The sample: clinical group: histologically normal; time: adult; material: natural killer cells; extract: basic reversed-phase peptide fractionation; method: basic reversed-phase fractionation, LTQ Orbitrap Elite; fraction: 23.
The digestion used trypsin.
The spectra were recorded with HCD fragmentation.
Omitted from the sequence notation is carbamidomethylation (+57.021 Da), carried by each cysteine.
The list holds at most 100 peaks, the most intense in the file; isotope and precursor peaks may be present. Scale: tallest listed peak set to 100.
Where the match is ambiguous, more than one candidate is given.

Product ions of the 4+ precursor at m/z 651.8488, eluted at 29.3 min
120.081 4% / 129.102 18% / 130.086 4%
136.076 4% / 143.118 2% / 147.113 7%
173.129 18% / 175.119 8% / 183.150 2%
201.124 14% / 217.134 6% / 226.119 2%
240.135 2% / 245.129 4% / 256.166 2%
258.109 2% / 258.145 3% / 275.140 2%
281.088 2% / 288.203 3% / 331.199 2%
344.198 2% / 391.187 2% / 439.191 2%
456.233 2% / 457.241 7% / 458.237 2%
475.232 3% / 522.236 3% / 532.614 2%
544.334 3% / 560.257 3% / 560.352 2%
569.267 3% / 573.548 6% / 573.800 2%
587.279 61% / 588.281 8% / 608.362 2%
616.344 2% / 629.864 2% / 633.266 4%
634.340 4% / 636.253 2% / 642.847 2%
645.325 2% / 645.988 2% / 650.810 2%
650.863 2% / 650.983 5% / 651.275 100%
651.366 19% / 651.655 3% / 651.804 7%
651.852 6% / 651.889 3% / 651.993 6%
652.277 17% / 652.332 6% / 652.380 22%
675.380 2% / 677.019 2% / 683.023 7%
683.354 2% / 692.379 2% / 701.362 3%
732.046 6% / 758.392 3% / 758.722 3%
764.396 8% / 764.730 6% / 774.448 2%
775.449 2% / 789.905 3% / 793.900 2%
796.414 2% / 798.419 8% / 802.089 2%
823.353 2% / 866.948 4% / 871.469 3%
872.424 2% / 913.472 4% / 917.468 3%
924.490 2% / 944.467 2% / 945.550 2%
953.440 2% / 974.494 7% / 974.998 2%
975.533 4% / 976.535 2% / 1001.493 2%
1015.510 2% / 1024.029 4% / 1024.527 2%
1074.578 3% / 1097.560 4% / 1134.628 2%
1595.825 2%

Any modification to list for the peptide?
No, there is none to report.

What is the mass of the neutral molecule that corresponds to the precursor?
2603.366 Da; that is (m/z − 1.00728) times 4.

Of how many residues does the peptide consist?
The peptide is 22 residues long.

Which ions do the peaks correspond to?
y1 147.113 | y7 872.424 | y11²⁺ 692.379 | y13 1595.825 | y13²⁺ 798.419 | y13³⁺ 532.614 | y14²⁺ 866.948 | y15²⁺ 917.468 | y16²⁺ 974.494 | y17²⁺ 1024.029 | y17³⁺ 683.023 | y18²⁺ 1097.560 | y18³⁺ 732.046 | y19³⁺ 764.396 | y19⁴⁺ 573.548 | y20³⁺ 802.089 | b2 201.124 | y1-H2O 129.102 | y1-NH3 130.086 | y2-H2O 258.145 | y13-NH3²⁺ 789.905 | y17-NH3²⁺ 1015.510 | a2 173.129 | precursor⁴⁺ 651.852 | int. PFV 344.198 | int. PFVN 458.237 | imm. F 120.081 | y19⁴⁺+i 573.800 | y17³⁺+i 683.354 | y19³⁺+i 764.730 | y16²⁺+i 974.998 | y17²⁺+i 1024.527

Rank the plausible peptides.
TVLPFVNTHPDKLRNPCPNKEK [99%]